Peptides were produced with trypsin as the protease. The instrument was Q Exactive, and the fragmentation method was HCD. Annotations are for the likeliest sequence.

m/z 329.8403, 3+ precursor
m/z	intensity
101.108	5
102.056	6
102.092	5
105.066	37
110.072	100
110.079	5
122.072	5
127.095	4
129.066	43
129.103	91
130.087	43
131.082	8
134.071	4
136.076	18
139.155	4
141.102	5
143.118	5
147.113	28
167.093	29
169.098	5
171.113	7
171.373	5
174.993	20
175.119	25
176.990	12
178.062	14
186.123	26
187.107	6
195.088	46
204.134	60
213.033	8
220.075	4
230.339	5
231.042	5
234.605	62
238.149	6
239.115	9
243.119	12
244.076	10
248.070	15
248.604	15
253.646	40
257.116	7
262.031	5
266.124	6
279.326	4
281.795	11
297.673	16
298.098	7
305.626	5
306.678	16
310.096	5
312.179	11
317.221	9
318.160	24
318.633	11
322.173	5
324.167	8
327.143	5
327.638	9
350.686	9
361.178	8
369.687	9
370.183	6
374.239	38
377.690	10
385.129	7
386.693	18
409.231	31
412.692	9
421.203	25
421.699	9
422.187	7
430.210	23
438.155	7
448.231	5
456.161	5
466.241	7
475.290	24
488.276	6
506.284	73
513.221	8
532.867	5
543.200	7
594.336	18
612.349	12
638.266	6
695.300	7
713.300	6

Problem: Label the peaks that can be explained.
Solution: y1 +K 147.113, y2 +G 204.134, y3 +L 317.221, y4 +G 374.239, y5 +T 475.290, y5++ 238.149, y6 +H 612.349, y6++ 306.678, y7++ +C[Carbamidomethyl] 386.693, y8++ +S 430.210, b4 513.221, b4++ 257.116, b8++ 421.203, y1-H2O 129.103, y1-NH3 130.087, y2-H2O 186.123, y2-NH3 187.107, y6-H2O 594.336, y6-H2O++ 297.673, y7-H2O++ 377.690, y8-NH3++ 421.699, b4-NH3++ 248.604, b6-H2O++ 327.143, b6-NH3++ 327.638, b8-NH3++ 412.692, a1 101.108, precursor-NH3+++ 324.167, SC[Carbamidomethyl]H internal 385.129, imm(H) 110.072

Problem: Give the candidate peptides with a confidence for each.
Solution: KSC[Carbamidomethyl]HTGLGK
Confidence: 0.99